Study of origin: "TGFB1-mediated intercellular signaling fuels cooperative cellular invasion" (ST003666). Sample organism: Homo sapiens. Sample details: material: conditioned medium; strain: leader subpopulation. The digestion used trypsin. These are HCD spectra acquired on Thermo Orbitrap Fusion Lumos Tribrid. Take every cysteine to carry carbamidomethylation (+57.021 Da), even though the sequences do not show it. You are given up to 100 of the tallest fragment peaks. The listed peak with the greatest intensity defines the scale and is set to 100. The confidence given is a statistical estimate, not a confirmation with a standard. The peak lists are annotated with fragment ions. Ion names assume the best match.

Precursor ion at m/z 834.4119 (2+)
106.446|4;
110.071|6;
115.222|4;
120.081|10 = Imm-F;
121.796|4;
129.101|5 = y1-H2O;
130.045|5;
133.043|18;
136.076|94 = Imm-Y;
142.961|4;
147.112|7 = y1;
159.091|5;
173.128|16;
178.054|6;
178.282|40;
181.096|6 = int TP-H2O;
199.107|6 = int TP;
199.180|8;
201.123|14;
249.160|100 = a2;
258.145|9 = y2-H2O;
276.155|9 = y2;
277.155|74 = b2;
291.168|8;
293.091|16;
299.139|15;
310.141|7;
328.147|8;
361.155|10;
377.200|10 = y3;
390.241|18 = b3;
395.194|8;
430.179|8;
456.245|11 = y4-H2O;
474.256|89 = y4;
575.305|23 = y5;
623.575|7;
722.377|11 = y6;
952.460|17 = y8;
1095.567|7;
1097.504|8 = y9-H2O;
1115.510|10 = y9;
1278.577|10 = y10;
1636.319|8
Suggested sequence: YLLYYTEFTPTEK (almost certain, 99%)
PTMs: none | Chemical formula: C81H114N14O24 | Calculated monoisotopic mass: 1666.8130 Da | Intensity explained: 69% | Backbone bonds with an ion: 10 of 12 | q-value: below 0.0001 | Source protein: Beta-2-microglobulin (B2M, P61769) | Residues: 83-95 | Organism: Homo sapiens | Neutral mass: 1666.809 Da | Residues whose order the peaks leave open: Y1-L2, T6-E7